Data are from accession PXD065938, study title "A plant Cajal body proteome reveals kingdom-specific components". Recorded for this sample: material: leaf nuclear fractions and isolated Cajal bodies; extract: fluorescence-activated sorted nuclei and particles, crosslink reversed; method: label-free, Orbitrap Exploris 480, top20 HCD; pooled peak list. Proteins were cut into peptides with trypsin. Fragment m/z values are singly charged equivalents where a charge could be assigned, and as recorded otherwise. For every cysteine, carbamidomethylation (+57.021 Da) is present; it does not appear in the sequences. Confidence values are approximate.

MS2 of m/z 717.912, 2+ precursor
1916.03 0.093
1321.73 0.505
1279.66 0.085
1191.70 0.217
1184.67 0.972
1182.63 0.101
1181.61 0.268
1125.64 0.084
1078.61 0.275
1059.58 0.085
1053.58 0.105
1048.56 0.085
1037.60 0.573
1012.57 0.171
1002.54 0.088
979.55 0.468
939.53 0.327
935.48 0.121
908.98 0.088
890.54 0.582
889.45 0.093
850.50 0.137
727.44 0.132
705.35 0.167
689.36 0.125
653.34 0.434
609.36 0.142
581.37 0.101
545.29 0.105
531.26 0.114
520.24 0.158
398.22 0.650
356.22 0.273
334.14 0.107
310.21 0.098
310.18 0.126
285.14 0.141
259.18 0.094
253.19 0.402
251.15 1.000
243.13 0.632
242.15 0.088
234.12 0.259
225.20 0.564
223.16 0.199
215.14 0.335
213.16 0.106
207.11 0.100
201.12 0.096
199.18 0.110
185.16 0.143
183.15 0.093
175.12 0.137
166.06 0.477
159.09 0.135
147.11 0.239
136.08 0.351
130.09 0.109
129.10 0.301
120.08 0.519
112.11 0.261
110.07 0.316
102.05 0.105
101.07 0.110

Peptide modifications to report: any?
No, there is none to report.

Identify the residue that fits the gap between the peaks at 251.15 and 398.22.
The residue matching the gap of 147.07 is phenylalanine (F), residue mass 147.07.

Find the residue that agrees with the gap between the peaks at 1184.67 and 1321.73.
The distance between the peaks is 137.06, which fits the residue mass of histidine (H), 137.06.

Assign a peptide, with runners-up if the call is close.
IHFFPVSALLYK
Assignment confidence: 0.99

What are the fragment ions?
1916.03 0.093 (none)
1321.73 0.505 (y11)
1279.66 0.085 (none)
1191.70 0.217 (none)
1184.67 0.972 (y10)
1182.63 0.101 (none)
1181.61 0.268 (none)
1125.64 0.084 (b10)
1078.61 0.275 (none)
1059.58 0.085 (none)
1053.58 0.105 (none)
1048.56 0.085 (none)
1037.60 0.573 (y9)
1012.57 0.171 (b9)
1002.54 0.088 (none)
979.55 0.468 (none)
939.53 0.327 (none)
935.48 0.121 (none)
908.98 0.088 (none)
890.54 0.582 (y8)
889.45 0.093 (none)
850.50 0.137 (none)
727.44 0.132 (none)
705.35 0.167 (none)
689.36 0.125 (none)
653.34 0.434 (none)
609.36 0.142 (none)
581.37 0.101 (int PVSALL)
545.29 0.105 (b4)
531.26 0.114 (none)
520.24 0.158 (none)
398.22 0.650 (b3)
356.22 0.273 (none)
334.14 0.107 (none)
310.21 0.098 (none)
310.18 0.126 (y2)
285.14 0.141 (int HF)
259.18 0.094 (none)
253.19 0.402 (none)
251.15 1.000 (b2)
243.13 0.632 (none)
242.15 0.088 (none)
234.12 0.259 (none)
225.20 0.564 (none)
223.16 0.199 (a2)
215.14 0.335 (none)
213.16 0.106 (none)
207.11 0.100 (none)
201.12 0.096 (none)
199.18 0.110 (none)
185.16 0.143 (none)
183.15 0.093 (none)
175.12 0.137 (none)
166.06 0.477 (none)
159.09 0.135 (none)
147.11 0.239 (y1)
136.08 0.351 (imm(Y))
130.09 0.109 (y1-NH3)
129.10 0.301 (y1-H2O)
120.08 0.519 (imm(F))
112.11 0.261 (none)
110.07 0.316 (imm(H))
102.05 0.105 (none)
101.07 0.110 (none)

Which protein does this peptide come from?
Uncharacterized protein LOC104225914 isoform X1 (LOC104225914, A0A1U7WN52, Nicotiana sylvestris), residues 126 to 137; number of other genes with the same peptide: 3.